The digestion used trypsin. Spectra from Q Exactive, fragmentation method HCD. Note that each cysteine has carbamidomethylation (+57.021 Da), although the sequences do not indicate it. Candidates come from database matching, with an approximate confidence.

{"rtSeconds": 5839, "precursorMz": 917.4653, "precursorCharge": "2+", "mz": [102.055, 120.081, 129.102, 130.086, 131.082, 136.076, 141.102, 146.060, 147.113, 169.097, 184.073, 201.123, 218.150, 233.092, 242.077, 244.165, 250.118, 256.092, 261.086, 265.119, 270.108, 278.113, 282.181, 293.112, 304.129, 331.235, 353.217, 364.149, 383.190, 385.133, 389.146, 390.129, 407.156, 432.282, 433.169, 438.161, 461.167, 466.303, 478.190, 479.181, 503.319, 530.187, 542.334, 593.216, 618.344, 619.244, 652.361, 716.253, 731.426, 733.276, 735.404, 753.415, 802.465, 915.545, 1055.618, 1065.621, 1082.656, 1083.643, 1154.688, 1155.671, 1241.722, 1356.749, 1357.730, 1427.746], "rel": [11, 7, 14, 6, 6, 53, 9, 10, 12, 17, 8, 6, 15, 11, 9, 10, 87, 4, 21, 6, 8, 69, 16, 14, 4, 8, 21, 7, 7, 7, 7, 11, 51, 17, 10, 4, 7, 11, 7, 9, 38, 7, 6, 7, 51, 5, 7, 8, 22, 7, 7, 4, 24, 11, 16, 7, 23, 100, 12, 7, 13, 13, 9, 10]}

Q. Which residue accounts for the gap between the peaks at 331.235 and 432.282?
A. That is a gap of 101.047, so it matches threonine (T) (residue mass 101.048).

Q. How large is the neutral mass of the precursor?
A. (m/z − 1.00728) × 2 = 1832.916 Da.

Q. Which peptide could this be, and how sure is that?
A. NYEADSAPALALN[+0.9840]ATIAK (confidence 0.99)

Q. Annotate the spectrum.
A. 102.055 E immonium, 129.102 y1-H2O, 130.086 y1-NH3, 136.076 Y immonium, 141.102 int. AP-CO, 147.113 y1, 169.097 int. AP, 201.123 y2-NH3, 218.150 y2, 250.118 a2, 261.086 b2-NH3, 265.119 int. YE-CO, 278.113 b2, 282.181 int. PAL, 293.112 int. YE, 331.235 y3, 353.217 int. APAL, 364.149 int. YEA, 389.146 b3-H2O, 390.129 b3-NH3, 407.156 b3, 432.282 y4, 461.167 b4-NH3, 466.303 int. PALAL, 478.190 b4, 503.319 y5, 542.334 y11 2+, 593.216 b5, 618.344 y6, 731.426 y7, 733.276 b7-H2O, 802.465 y8, 915.545 y9, 1065.621 y11-H2O, 1083.643 y11, 1154.688 y12, 1241.722 y13, 1356.749 y14, 1427.746 y15

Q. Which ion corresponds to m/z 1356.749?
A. Assignment for m/z 1356.749: y14, i.e. the last 14 residues (DSAPALALNATIAK), charge 1+.